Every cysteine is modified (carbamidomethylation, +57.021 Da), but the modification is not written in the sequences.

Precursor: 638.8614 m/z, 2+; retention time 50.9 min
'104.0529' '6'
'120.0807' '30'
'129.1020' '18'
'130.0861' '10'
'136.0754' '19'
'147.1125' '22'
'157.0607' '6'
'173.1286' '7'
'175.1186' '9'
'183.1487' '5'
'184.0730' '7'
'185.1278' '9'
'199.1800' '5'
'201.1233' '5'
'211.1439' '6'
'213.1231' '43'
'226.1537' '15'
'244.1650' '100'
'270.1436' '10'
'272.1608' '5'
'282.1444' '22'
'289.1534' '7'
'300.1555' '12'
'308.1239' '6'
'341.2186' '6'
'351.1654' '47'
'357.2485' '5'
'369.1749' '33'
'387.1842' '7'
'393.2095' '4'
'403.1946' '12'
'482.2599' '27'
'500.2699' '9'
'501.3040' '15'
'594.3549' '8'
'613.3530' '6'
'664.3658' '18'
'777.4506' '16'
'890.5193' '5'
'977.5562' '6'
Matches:
1) (+42.01)-GLSSLLYGSIPK - 0.99
PTMs: acetylation on the N-terminus
Formula: C59H97N13O18
Calculated monoisotopic mass: 1275.7075 Da
Error: +0.6 ppm
Source protein: Tricarboxylate transport protein, mitochondrial (SLC25A1, P53007)
Observed mass: 1275.708 Da
Order taken from the database: G1-L2, G8-S9
Explained peaks:
y1+: 147.11
y2+: 244.17
y3+: 357.25
y5+: 501.30
y6+: 664.37
y7+: 777.45
y9+: 977.56
b2+: 213.12
b3+: 300.16
b4+: 387.18
b5+: 500.27
b6+: 613.35
y1-H2O+: 129.10
y1-NH3+: 130.09
y2-H2O+: 226.15
b3-H2O+: 282.14
b4-H2O+: 369.17
b5-H2O+: 482.26
a2+: 185.13
a3+: 272.16
int(LS-CO): 173.13
int(IP-CO): 183.15
int(LS): 201.12
int(IP): 211.14
int(YGS): 308.12
imm. Y: 136.08

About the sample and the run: organism=Homo sapiens. Experimental condition: run type: fraction series; material: post-mortem brain tissue; clinical group: dementia; fraction: ERLIC fraction 04. Protein cleavage by trypsin. Fragmentation method: HCD.